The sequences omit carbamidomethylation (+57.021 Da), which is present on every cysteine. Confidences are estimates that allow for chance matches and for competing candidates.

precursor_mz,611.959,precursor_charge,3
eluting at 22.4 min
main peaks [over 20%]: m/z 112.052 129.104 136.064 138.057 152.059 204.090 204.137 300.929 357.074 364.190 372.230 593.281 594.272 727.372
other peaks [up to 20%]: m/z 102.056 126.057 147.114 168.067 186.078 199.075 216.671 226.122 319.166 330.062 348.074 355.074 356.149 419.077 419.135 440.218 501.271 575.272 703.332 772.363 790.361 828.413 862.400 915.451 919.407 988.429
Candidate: KQEETSSESTPEEPQK 99%
Modified residues: none | Elemental formula: C74H120N20O34 | Calculated mass: 1832.8276 Da | Bond coverage: 8 of 15 | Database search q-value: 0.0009 | Protein: Transcobalamin-like C-terminal domain-containing protein (CKN69_09145, A0A7Z8CZQ8) | Taxon: Carnobacterium divergens | Observed mass: 1832.855 Da | Residues the ladder does not order: K1-S6, P11-E12, P14-Q15
Peak identities:
y1 147.114
y3 372.230
y4 501.271
y6 727.372
y6^2 364.190
y7 828.413
y8 915.451
b6 703.332
b7 790.361
b8 919.407
y1-H2O 129.104
b7-H2O 772.363
b9-H2O 988.429
b11-NH3^2 594.272
int PEE 356.149
imm E 102.056

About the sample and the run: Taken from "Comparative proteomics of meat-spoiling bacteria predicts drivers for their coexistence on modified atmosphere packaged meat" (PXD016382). Digestion enzyme: trypsin. The measurements used Q Exactive HF-X as the mass spectrometer and HCD for fragmentation.